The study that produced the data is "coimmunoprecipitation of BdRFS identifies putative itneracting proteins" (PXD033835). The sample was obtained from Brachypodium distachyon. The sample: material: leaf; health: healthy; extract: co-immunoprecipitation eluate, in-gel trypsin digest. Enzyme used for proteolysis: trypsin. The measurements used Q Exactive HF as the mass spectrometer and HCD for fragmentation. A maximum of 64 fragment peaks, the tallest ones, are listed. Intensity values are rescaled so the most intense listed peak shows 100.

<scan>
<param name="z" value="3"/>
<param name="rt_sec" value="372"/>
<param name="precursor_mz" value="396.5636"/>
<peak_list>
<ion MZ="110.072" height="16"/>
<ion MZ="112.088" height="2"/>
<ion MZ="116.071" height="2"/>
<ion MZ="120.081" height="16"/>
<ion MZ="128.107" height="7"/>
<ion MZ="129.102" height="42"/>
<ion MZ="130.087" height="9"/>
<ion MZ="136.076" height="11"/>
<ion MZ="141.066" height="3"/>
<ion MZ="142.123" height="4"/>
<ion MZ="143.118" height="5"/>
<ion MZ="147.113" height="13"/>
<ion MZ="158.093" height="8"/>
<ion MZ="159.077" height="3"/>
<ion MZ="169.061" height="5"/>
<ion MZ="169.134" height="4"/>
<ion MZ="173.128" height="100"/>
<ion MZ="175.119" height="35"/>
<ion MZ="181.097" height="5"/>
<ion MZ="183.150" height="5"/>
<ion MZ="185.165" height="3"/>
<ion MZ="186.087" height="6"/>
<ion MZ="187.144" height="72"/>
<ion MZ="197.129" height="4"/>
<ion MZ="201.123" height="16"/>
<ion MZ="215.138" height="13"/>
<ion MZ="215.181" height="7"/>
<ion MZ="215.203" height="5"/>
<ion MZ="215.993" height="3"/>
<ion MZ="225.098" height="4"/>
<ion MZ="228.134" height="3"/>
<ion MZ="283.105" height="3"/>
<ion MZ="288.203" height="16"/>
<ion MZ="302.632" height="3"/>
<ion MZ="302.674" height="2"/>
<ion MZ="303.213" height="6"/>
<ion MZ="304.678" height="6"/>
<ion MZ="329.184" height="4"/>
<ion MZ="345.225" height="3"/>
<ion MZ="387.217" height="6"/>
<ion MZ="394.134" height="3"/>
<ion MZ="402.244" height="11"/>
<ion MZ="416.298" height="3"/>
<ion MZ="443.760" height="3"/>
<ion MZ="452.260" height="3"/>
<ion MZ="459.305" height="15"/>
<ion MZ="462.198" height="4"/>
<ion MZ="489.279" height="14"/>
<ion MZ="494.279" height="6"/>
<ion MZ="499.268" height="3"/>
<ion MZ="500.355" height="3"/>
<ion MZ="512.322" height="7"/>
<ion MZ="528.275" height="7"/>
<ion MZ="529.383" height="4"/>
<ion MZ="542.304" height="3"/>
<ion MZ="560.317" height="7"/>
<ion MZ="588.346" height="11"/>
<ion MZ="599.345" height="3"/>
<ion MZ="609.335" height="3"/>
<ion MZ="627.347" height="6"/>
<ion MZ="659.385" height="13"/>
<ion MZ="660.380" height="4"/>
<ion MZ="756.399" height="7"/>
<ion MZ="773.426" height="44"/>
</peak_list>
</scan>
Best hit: TVTINAEGVKR
Estimated confidence: 99%
PTMs: none
Elemental formula: C50H90N16O17
Precursor mass error: +1.7 ppm
Explained intensity: 56%
Bonds covered: 8 of 10
Species: Brachypodium distachyon
Stretches of unproven order: T1-V2, G8-V9
Assignments: 175.119 is y1, 303.213 is y2, 459.305 is y4, 588.346 is y5, 659.385 is y6, 773.426 is y7, 387.217 is y7²⁺, 443.760 is y8²⁺, 494.279 is y9²⁺, 201.123 is b2, 158.093 is y1-NH3, 756.399 is y7-NH3, 173.128 is a2, 186.087 is int NA, 187.144 is int TI-CO, 197.129 is int TI-H2O, 215.138 is int TI, 228.134 is int IN, 329.184 is int TIN, 112.088 is imm(R-NH3)